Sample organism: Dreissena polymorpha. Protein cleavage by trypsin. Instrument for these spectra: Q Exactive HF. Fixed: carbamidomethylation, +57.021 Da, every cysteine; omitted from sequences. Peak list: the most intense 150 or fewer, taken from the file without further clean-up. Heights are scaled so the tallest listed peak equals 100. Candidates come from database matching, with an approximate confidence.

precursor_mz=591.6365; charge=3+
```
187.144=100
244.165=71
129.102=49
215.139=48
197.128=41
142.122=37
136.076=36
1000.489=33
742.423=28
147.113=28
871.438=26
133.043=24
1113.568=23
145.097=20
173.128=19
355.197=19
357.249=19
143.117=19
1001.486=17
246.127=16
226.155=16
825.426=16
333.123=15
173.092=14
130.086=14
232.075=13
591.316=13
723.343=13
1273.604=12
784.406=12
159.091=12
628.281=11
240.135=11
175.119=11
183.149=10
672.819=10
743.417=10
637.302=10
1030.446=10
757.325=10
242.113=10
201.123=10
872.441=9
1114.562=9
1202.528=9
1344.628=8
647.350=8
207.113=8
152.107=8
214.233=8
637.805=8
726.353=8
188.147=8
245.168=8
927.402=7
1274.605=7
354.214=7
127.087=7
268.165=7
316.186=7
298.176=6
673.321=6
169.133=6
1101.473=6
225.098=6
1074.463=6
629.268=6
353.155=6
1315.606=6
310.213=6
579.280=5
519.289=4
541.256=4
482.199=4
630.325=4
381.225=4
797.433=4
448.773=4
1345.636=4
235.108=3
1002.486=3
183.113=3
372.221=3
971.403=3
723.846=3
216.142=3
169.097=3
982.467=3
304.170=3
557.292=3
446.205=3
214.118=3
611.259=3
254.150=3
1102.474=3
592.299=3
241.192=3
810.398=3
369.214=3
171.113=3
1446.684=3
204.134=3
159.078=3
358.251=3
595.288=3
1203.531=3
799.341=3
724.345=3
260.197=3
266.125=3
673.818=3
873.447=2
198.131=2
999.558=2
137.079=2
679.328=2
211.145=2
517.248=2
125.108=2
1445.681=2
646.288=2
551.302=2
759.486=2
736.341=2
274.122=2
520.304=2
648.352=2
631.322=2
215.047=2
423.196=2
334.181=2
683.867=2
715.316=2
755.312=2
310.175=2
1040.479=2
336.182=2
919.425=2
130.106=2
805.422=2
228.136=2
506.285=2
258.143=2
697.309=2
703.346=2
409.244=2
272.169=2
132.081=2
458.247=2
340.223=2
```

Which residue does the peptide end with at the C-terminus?
It is lysine (K).

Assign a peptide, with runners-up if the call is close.
ITITACIESHQFQPK, probability 99%

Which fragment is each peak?
| m/z | ion |
|---|---|
| 129.102 | y1-H2O |
| 130.086 | y1-NH3 |
| 130.106 | y1-H2O+i |
| 133.043 | Imm-C(cam) |
| 145.097 | internal-TA-CO |
| 147.113 | y1 |
| 173.092 | internal-TA |
| 187.144 | a2 |
| 188.147 | a2+i |
| 197.128 | b2-H2O |
| 198.131 | b2-H2O+i |
| 215.139 | b2 |
| 216.142 | b2+i |
| 225.098 | internal-SH |
| 226.155 | y2-H2O |
| 232.075 | internal-AC |
| 244.165 | y2 |
| 245.168 | y2+i |
| 246.127 | internal-CI-CO |
| 266.125 | internal-HQ |
| 274.122 | internal-CI |
| 298.176 | internal-TIT-H2O |
| 310.213 | b3-H2O |
| 316.186 | internal-TIT |
| 333.123 | internal-TAC |
| 353.155 | internal-SHQ |
| 354.214 | y3-H2O |
| 355.197 | y3-NH3 |
| 372.221 | y3 |
| 446.205 | internal-ITAC |
| 482.199 | internal-ESHQ |
| 519.289 | y4 |
| 557.292 | y9(2+) |
| 630.325 | y5-NH3 |
| 637.302 | y10(2+) |
| 637.805 | y10(2+)+i |
| 647.350 | y5 |
| 648.352 | y5+i |
| 672.819 | y11(2+) |
| 673.321 | y11(2+)+i |
| 673.818 | y11(2+)+2i |
| 723.343 | y12(2+) |
| 723.846 | y12(2+)+i |
| 724.345 | y12(2+)+2i |
| 784.406 | y6 |
| 871.438 | y7 |
| 872.441 | y7+i |
| 873.447 | y7+2i |
| 982.467 | y8-H2O |
| 1000.489 | y8 |
| 1001.486 | y8+i |
| 1002.486 | y8+2i |
| 1113.568 | y9 |
| 1114.562 | y9+i |
| 1273.604 | y10 |
| 1274.605 | y10+i |
| 1344.628 | y11 |
| 1345.636 | y11+i |
| 1445.681 | y12 |
| 1446.684 | y12+i |

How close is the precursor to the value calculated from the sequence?
Since the calculated m/z is 591.6382, the error works out to -2.8 ppm.

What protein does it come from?
F-actin-capping protein subunit alpha (DPMN_121042, A0A9D4GM09), residues 149 to 163.